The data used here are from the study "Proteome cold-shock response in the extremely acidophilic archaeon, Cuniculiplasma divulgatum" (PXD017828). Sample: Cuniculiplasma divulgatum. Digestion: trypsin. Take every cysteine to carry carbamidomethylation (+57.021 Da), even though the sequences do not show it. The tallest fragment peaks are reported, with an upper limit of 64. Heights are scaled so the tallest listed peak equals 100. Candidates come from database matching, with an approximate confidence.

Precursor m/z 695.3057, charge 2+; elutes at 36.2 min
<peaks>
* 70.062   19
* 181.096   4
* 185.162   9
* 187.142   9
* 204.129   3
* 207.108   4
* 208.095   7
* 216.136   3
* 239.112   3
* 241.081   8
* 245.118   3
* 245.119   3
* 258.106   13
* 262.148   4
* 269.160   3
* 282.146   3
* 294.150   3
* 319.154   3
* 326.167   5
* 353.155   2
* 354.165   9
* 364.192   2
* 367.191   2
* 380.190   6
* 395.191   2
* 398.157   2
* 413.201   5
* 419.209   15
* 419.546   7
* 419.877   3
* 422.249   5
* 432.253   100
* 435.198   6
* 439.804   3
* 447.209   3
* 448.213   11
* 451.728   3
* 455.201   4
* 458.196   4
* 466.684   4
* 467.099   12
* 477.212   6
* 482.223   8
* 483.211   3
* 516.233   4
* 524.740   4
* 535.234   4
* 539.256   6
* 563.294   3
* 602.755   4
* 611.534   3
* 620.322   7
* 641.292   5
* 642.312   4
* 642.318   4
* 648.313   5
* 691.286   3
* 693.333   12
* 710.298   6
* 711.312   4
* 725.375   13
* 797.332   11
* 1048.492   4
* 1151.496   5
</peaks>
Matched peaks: -
Match: unknown
Neutral mass: 1388.597 Da